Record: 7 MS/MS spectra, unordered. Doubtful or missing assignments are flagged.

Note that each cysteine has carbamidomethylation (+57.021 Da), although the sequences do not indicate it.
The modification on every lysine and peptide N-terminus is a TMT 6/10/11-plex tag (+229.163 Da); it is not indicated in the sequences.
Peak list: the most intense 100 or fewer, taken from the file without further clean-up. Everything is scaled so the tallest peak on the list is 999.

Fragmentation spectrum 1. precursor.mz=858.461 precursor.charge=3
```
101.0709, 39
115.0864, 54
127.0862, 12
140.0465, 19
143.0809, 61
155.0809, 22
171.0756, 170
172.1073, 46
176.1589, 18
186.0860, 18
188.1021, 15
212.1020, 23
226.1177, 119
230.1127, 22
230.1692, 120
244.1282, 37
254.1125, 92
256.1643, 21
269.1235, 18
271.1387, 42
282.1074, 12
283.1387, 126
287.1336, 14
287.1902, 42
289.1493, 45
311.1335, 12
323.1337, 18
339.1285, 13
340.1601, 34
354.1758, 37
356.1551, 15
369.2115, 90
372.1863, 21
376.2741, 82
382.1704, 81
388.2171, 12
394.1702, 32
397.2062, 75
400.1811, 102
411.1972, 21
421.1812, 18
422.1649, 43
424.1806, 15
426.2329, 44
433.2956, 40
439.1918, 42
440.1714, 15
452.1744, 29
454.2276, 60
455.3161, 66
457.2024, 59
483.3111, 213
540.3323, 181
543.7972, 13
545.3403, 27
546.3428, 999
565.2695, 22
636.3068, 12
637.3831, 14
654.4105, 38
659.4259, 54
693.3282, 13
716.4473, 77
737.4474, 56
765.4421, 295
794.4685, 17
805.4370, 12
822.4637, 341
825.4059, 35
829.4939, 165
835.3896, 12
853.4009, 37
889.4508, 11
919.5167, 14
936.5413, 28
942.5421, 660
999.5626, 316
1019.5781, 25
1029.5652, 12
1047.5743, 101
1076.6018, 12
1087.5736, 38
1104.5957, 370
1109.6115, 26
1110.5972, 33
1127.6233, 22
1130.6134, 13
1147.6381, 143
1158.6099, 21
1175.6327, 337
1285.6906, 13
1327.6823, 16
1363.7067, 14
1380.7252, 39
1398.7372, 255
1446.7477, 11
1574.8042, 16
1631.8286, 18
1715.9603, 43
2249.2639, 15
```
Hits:
#1 GPVGPQGPQGAP[Oxidation]GTQGP[Oxidation]P[Oxidation]GLP[Oxidation]GK	probable
Elemental formula: C106[13C]8H183N29[15N]2O36
Protein's organism: Nematostella vectensis
Annotation:
| m/z | ion |
|---|---|
| 101.0709 | Imm-Q |
| 127.0862 | internal GP-28 |
| 143.0809 | internal P[Oxidation]G-28 |
| 155.0809 | internal GP |
| 171.0756 | internal P[Oxidation]G |
| 186.0860 | internal QG |
| 212.1020 | internal TQ-18 |
| 226.1177 | internal PQ |
| 230.1127 | internal TQ |
| 230.1692 | tag ion |
| 269.1235 | internal GTQ-18 |
| 283.1387 | internal GPQ |
| 287.1336 | internal GTQ |
| 287.1902 | b1 |
| 340.1601 | internal GPQG |
| 354.1758 | internal PQGA |
| 376.2741 | y1 |
| 397.2062 | internal P[Oxidation]P[Oxidation]GL |
| 400.1811 | internal P[Oxidation]GTQ |
| 411.1972 | internal QGPQ |
| 433.2956 | y2 |
| 454.2276 | internal P[Oxidation]GLP[Oxidation]G |
| 455.3161 | a3 |
| 457.2024 | internal P[Oxidation]GTQG |
| 483.3111 | b3 |
| 540.3323 | b4 |
| 546.3428 | y3 |
| 565.2695 | internal PQGPQG |
| 637.3831 | b5 |
| 659.4259 | y4 |
| 716.4473 | y5 |
| 737.4474 | a6 |
| 765.4421 | b6 |
| 794.4685 | a7 |
| 805.4370 | b7-17 |
| 822.4637 | b7 |
| 829.4939 | y6 |
| 919.5167 | b8 |
| 942.5421 | y7 |
| 999.5626 | y8 |
| 1019.5781 | a9 |
| 1029.5652 | b9-18 |
| 1047.5743 | b9 |
| 1076.6018 | a10 |
| 1087.5736 | b10-17 |
| 1104.5957 | b10 |
| 1110.5972 | y9-17 |
| 1127.6233 | y9 |
| 1147.6381 | a11 |
| 1158.6099 | b11-17 |
| 1175.6327 | b11 |
| 1285.6906 | y11 |
| 1327.6823 | b13-18 |
| 1380.7252 | y12-18 |
| 1398.7372 | y12 |
| 1446.7477 | b14 |
| 1574.8042 | b15 |
| 1631.8286 | b16 |

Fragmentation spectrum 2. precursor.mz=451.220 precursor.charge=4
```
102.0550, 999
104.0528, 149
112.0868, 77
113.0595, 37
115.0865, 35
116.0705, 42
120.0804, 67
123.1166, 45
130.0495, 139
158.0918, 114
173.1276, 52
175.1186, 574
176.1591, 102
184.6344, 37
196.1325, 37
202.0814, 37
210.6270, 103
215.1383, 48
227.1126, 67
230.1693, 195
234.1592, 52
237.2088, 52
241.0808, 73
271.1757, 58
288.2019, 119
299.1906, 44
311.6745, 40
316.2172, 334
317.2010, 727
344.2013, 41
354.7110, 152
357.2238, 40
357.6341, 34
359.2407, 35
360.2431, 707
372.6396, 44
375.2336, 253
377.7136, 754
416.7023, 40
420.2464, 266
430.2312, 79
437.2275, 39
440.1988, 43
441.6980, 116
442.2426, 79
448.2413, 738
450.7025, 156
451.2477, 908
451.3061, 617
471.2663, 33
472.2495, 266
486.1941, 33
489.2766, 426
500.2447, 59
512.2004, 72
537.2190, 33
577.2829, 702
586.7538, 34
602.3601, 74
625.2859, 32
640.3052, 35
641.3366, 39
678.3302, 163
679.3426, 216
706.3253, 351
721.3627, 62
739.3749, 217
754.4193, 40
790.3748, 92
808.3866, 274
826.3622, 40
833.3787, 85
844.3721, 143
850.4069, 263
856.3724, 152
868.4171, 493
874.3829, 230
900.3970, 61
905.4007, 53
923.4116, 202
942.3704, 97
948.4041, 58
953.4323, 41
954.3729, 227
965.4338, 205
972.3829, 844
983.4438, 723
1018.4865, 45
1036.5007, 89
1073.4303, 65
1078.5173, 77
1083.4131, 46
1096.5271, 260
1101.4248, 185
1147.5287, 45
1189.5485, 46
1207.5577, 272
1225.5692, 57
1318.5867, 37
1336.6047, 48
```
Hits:
#1 SMEELDEVINSLR and a potassium ion in place of a proton (+37.956 Da), position not fixed by the fragments	probable
Protein's organism: Nematostella vectensis
Annotation:
| m/z | ion |
|---|---|
| 102.0550 | Imm-E |
| 104.0528 | Imm-M |
| 112.0868 | Imm-R-17 |
| 158.0918 | y1-17 |
| 175.1186 | y1 |
| 202.0814 | internal NS |
| 230.1693 | tag ion |
| 271.1757 | y2-17 |
| 288.2019 | y2 |
| 317.2010 | b1 |
| 357.2238 | y3-18 |
| 375.2336 | y3 |
| 420.2464 | a2 |
| 430.2312 | b2-18 |
| 448.2413 | b2 |
| 471.2663 | y4-18 |
| 472.2495 | y4-17 |
| 489.2766 | y4 |
| 577.2829 | b3 |
| 602.3601 | y5 |
| 678.3302 | a4 |
| 706.3253 | b4 |
| 850.4069 | y7-18 |
| 868.4171 | y7 |
| 965.4338 | y8-18 |
| 983.4438 | y8 |
| 1078.5173 | y9-18 |
| 1083.4131 | b7-18 |
| 1096.5271 | y9 |
| 1101.4248 | b7 |
| 1207.5577 | y10-18 |
| 1225.5692 | y10 |
| 1336.6047 | y11-18 |

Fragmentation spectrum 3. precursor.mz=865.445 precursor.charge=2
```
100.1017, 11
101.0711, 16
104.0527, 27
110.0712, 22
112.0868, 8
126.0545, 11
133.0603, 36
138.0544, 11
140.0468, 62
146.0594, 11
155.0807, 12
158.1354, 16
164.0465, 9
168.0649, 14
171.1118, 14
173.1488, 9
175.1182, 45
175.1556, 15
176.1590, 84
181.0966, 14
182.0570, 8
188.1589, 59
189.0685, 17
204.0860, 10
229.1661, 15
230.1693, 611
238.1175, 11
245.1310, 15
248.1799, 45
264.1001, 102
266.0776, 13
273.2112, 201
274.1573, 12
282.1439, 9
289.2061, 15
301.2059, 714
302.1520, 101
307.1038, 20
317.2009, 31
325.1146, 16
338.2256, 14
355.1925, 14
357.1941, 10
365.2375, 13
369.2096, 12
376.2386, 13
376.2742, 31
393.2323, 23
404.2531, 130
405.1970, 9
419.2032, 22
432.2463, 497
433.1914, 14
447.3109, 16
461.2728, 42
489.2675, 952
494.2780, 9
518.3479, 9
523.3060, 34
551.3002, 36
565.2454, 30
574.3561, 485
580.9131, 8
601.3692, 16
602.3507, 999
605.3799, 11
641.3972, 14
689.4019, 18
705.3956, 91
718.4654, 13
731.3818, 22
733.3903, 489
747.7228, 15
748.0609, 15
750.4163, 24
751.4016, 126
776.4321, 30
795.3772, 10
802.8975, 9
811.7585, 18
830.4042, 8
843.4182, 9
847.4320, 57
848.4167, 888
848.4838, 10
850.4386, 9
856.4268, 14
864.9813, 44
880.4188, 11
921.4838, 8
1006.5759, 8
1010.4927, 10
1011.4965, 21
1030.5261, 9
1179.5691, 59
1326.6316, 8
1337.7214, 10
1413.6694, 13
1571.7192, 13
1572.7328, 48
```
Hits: unknown

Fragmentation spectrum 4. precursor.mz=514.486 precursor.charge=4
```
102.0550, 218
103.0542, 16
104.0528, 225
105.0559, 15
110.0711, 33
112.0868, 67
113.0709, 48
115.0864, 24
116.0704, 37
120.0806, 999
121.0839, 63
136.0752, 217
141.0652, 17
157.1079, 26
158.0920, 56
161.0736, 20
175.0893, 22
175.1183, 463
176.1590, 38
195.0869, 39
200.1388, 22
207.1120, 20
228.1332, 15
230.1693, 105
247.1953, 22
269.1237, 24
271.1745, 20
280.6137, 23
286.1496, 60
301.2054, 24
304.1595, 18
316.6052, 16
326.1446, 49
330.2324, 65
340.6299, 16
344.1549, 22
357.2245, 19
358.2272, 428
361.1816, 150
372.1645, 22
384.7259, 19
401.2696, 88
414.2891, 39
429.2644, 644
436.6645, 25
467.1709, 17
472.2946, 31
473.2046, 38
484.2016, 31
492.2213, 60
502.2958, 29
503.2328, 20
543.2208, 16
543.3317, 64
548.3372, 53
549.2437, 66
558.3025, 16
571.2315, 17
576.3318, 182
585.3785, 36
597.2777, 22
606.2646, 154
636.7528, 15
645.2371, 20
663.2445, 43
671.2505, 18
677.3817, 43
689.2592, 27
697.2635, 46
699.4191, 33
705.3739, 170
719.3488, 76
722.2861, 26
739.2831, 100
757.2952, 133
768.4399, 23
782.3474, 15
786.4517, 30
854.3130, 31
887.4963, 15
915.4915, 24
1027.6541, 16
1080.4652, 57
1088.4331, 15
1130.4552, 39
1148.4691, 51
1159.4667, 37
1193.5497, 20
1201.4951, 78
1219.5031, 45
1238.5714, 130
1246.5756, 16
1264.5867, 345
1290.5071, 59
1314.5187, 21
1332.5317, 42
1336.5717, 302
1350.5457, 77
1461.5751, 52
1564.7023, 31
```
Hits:
#1 QAFEMAYLDLGGMGER and a calcium ion in place of two protons (+37.947 Da), position not fixed by the fragments	probable
Annotation:
| m/z | ion |
|---|---|
| 102.0550 | Imm-E |
| 104.0528 | Imm-M |
| 105.0559 | Imm-M 13C |
| 112.0868 | Imm-R-17 |
| 120.0806 | Imm-F |
| 121.0839 | Imm-F 13C |
| 136.0752 | Imm-Y |
| 157.1079 | y1-18 |
| 158.0920 | y1-17 |
| 175.1183 | y1 |
| 228.1332 | internal LGG |
| 230.1693 | tag ion |
| 286.1496 | y2-18 |
| 304.1595 | y2 |
| 330.2324 | a1 |
| 344.1549 | y3-17 |
| 358.2272 | b1 |
| 361.1816 | y3 |
| 401.2696 | a2 |
| 429.2644 | b2 |
| 436.6645 | y8^2 |
| 484.2016 | y9-18^2 |
| 492.2213 | y4 |
| 548.3372 | a3 |
| 549.2437 | y5 |
| 576.3318 | b3 |
| 606.2646 | y6 |
| 677.3817 | a4 |
| 705.3739 | b4 |
| 719.3488 | y7 |
| 854.3130 | y8-18 |
| 1130.4552 | y10-18 |
| 1148.4691 | y10 |
| 1201.4951 | y11-18 |
| 1219.5031 | y11 |
| 1332.5317 | y12-18 |
| 1336.5717 | b9 |
| 1350.5457 | y12 |
| 1461.5751 | y13-18 |

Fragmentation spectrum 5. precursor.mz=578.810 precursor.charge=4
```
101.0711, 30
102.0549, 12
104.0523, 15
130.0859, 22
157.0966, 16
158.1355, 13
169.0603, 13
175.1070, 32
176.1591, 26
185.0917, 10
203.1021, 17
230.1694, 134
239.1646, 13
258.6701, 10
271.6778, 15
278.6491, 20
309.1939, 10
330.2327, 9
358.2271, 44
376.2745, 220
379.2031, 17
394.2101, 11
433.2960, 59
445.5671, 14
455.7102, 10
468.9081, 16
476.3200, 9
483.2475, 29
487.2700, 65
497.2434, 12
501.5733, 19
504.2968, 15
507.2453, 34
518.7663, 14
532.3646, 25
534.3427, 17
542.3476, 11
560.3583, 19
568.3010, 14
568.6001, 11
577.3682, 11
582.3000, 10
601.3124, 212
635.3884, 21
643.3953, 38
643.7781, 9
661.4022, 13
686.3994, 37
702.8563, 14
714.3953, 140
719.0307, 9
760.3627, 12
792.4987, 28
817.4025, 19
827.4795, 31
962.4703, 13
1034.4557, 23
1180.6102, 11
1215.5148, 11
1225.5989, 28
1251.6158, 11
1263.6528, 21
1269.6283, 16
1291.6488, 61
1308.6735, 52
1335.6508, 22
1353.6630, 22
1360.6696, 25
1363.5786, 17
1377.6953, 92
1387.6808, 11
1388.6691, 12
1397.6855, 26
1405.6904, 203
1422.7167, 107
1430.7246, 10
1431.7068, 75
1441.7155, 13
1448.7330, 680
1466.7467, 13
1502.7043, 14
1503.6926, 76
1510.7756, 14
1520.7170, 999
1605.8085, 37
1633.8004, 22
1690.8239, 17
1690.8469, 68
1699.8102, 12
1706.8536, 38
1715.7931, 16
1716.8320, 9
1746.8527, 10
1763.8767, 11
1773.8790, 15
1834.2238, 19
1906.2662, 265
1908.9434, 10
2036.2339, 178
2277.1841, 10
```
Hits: unassigned

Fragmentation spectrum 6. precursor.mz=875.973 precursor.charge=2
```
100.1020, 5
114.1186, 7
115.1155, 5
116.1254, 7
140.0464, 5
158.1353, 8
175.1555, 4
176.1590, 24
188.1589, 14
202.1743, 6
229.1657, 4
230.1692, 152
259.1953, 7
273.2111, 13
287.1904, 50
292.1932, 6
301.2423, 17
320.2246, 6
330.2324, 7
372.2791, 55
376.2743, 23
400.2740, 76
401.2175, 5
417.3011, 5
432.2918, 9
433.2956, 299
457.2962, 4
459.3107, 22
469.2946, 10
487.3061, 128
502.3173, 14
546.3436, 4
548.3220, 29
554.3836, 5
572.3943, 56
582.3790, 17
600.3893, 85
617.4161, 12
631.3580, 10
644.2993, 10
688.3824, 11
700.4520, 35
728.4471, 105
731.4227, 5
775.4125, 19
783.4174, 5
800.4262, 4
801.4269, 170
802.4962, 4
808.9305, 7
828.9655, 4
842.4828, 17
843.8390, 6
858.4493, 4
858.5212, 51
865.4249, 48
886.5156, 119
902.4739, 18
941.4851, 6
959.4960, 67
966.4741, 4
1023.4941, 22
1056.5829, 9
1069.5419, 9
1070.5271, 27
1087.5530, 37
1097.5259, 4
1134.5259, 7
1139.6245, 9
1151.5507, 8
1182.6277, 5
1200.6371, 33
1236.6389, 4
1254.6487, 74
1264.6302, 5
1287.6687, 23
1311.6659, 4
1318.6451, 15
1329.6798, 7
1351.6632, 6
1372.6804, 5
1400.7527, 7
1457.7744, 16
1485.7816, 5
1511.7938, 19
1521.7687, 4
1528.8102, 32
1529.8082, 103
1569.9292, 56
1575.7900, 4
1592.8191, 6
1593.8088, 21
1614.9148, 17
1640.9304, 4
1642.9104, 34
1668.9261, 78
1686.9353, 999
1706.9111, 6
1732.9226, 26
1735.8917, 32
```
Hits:
#1 GLSIQGTP[Oxidation]GM[Oxidation]DGK	favoured
Annotation:
| m/z | ion |
|---|---|
| 230.1692 | tag ion |
| 259.1953 | a1 |
| 287.1904 | b1 |
| 372.2791 | a2 |
| 376.2743 | y1 |
| 400.2740 | b2 |
| 433.2956 | y2 |
| 459.3107 | a3 |
| 469.2946 | b3-18 |
| 487.3061 | b3 |
| 548.3220 | y3 |
| 572.3943 | a4 |
| 582.3790 | b4-18 |
| 600.3893 | b4 |
| 631.3580 | y4-64 |
| 688.3824 | y5-64 |
| 700.4520 | a5 |
| 728.4471 | b5 |
| 801.4269 | y6-64 |
| 858.5212 | a7 |
| 865.4249 | y6 |
| 886.5156 | b7 |
| 902.4739 | y7-64 |
| 959.4960 | y8-64 |
| 966.4741 | y7 |
| 1023.4941 | y8 |
| 1056.5829 | b9 |
| 1087.5530 | y9-64 |
| 1134.5259 | y9-17 |
| 1139.6245 | b10-64 |
| 1151.5507 | y9 |
| 1200.6371 | y10-64 |
| 1254.6487 | b11-64 |
| 1264.6302 | y10 |
| 1287.6687 | y11-64 |
| 1311.6659 | b12-64 |
| 1318.6451 | b11 |
| 1351.6632 | y11 |
| 1400.7527 | y12-64 |

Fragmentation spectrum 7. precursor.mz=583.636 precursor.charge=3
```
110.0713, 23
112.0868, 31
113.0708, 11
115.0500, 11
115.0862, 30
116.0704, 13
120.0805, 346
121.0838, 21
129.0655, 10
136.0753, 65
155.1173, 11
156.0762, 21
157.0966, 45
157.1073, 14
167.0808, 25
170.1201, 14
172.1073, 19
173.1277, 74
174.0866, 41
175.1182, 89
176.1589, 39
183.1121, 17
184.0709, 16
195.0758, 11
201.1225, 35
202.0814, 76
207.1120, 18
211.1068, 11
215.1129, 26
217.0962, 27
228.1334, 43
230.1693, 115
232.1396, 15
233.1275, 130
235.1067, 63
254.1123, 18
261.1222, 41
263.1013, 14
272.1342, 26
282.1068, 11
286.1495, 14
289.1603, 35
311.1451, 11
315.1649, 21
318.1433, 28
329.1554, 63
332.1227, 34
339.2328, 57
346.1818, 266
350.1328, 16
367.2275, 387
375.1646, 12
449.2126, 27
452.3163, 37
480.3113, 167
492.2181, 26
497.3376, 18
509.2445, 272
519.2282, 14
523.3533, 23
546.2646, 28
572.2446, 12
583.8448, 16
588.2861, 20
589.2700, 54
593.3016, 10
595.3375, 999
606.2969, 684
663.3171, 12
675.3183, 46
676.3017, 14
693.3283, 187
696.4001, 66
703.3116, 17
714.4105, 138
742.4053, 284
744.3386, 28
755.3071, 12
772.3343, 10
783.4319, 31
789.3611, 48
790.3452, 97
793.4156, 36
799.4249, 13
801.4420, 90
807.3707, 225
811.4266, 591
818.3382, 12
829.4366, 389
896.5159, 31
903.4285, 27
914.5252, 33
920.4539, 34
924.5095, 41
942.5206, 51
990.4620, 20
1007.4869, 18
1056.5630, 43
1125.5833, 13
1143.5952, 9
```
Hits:
#1 HIDFSLNSPYGGGR	secure
Elemental formula: C75[13C]4H118N21[15N]O23
Annotation:
| m/z | ion |
|---|---|
| 110.0713 | Imm-H |
| 112.0868 | Imm-R-17 |
| 115.0500 | internal GG |
| 120.0805 | Imm-F |
| 121.0838 | Imm-F 13C |
| 136.0753 | Imm-Y |
| 157.1073 | y1-18 |
| 173.1277 | internal SL-28 |
| 174.0866 | internal NS-28 |
| 175.1182 | y1 |
| 183.1121 | internal SL-18 |
| 184.0709 | internal NS-18 |
| 201.1225 | internal SL |
| 202.0814 | internal NS |
| 207.1120 | internal FS-28 |
| 215.1129 | y2-17 |
| 217.0962 | internal FS-18 |
| 228.1334 | internal LN |
| 230.1693 | tag ion |
| 232.1396 | y2 |
| 233.1275 | internal PY-28 |
| 235.1067 | internal FS |
| 261.1222 | internal PY |
| 263.1013 | internal DF |
| 272.1342 | y3-17 |
| 289.1603 | y3 |
| 315.1649 | internal SLN |
| 318.1433 | internal PYG |
| 329.1554 | y4-17 |
| 332.1227 | internal DFS-18 |
| 339.2328 | a1 |
| 346.1818 | y4 |
| 350.1328 | internal DFS |
| 367.2275 | b1 |
| 375.1646 | internal PYGG |
| 452.3163 | a2 |
| 480.3113 | b2 |
| 492.2181 | y5-17 |
| 509.2445 | y5 |
| 589.2700 | y6-17 |
| 595.3375 | b3 |
| 606.2969 | y6 |
| 675.3183 | y7-18 |
| 676.3017 | y7-17 |
| 693.3283 | y7 |
| 714.4105 | a4 |
| 742.4053 | b4 |
| 789.3611 | y8-18 |
| 790.3452 | y8-17 |
| 801.4420 | a5 |
| 807.3707 | y8 |
| 811.4266 | b5-18 |
| 829.4366 | b5 |
| 903.4285 | y9-17 |
| 914.5252 | a6 |
| 920.4539 | y9 |
| 924.5095 | b6-18 |
| 942.5206 | b6 |
| 990.4620 | y10-17 |
| 1007.4869 | y10 |
| 1056.5630 | b7 |
| 1125.5833 | b8-18 |
| 1143.5952 | b8 |

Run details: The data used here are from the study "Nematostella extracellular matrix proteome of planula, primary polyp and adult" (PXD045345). Species of origin: Nematostella vectensis. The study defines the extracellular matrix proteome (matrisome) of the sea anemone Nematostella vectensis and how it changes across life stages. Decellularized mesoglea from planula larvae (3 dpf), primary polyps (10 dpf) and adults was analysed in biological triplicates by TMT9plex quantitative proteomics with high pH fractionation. Proteins were digested with trypsin. The experiment used Q Exactive as its mass spectrometer.